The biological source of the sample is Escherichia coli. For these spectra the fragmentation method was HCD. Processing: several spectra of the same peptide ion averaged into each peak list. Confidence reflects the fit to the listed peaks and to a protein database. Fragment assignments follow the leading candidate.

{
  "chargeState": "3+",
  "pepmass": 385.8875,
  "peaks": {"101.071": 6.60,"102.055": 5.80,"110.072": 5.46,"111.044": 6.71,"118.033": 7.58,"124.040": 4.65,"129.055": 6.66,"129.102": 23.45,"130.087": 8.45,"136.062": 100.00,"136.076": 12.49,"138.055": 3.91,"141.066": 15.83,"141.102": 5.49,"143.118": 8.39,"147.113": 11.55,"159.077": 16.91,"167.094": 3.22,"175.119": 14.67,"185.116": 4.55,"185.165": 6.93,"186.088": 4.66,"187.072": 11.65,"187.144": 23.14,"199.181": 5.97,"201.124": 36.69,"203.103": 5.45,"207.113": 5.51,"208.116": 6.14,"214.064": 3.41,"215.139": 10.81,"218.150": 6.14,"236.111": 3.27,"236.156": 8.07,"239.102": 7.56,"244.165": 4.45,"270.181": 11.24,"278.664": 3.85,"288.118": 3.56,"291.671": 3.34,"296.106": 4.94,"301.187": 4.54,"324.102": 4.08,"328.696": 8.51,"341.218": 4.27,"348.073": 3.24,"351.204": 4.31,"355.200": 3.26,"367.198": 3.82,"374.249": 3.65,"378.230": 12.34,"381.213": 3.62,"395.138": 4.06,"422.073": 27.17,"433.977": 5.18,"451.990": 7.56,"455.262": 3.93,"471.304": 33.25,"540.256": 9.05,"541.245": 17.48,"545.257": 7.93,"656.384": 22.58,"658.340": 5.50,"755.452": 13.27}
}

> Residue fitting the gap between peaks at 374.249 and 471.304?
gap=97.055; residue=proline (P); residue mass=97.053

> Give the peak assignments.
175.119,y1
374.249,y3
471.304,y4
236.156,y4 2+
656.384,y6
328.696,y6 2+
755.452,y7
378.230,y7 2+
187.072,b2
288.118,b3
291.671,y5-NH3 2+
159.077,a2
270.181,internal-LVG
101.071,imm. Q
102.055,imm. E

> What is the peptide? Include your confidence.
GETLVGQPAKR, 99%

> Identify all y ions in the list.
y1, y3, y4, y6 and y7.